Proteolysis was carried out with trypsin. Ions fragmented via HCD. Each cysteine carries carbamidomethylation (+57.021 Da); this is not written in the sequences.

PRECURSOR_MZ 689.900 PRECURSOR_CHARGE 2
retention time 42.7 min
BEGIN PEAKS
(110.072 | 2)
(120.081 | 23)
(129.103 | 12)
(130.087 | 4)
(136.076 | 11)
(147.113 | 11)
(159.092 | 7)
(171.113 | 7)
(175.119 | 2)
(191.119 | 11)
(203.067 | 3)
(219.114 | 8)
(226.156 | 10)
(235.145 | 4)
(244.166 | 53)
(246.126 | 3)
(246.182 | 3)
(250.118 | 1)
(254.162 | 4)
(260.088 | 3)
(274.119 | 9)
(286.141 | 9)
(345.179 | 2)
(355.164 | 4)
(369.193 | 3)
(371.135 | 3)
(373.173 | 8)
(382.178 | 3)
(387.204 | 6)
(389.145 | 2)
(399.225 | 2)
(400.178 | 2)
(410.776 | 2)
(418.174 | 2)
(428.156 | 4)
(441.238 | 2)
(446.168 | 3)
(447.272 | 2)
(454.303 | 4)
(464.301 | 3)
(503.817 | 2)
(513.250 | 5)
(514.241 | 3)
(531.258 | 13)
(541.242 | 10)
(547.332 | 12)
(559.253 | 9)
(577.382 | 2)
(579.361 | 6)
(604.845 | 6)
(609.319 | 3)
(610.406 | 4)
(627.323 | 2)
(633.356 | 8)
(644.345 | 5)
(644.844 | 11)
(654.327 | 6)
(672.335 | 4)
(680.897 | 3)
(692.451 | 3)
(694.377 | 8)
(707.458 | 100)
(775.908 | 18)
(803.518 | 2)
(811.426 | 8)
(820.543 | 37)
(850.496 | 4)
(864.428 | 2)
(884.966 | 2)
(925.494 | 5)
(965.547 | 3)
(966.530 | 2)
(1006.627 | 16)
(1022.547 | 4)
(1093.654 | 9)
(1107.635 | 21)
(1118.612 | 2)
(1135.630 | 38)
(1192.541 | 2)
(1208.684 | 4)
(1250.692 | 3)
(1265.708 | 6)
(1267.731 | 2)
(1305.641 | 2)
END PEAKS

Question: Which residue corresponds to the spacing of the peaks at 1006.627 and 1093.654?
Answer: The distance between the peaks is 87.027, which fits the residue mass of serine (S), 87.032.

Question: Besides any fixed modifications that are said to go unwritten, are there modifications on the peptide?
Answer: Negative.

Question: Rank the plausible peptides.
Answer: LGDSWLPRPIPK, almost certain

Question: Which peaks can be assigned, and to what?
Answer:
y1-18: 129.103
y1-17: 130.087
y1: 147.113
Imm-W: 159.092
b2: 171.113
DS internal: 203.067
y2-18: 226.156
y2: 244.166
SW-28 internal: 246.126
PR internal: 254.162
GDS internal: 260.088
SW internal: 274.119
b3: 286.141
a4: 345.179
b4-18: 355.164
SWL-18 internal: 369.193
DSW-18 internal: 371.135
b4: 373.173
SWL internal: 387.204
DSW internal: 389.145
y7^2+: 410.776
GDSW internal: 446.168
y4: 454.303
LPRP internal: 464.301
y8^2+: 503.817
a5: 531.258
b5-18: 541.242
y9^2+: 547.332
b5: 559.253
y10^2+: 604.845
y5: 610.406
y11^2+: 633.356
a6: 644.345
b6-18: 654.327
b6: 672.335
parent-18^2+: 680.897
y6: 707.458
y7-17: 803.518
y7: 820.543
b8: 925.494
y8: 1006.627
b9: 1022.547
y9: 1093.654
a10: 1107.635
b10-17: 1118.612
b10: 1135.630
y10: 1208.684
y11: 1265.708

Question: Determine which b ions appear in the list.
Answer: b2, b3, b4, b5, b6, b8, b9 and b10.

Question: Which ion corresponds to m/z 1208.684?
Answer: m/z 1208.684 is due to y10, that is, the last 10 residues (DSWLPRPIPK), charge 1+.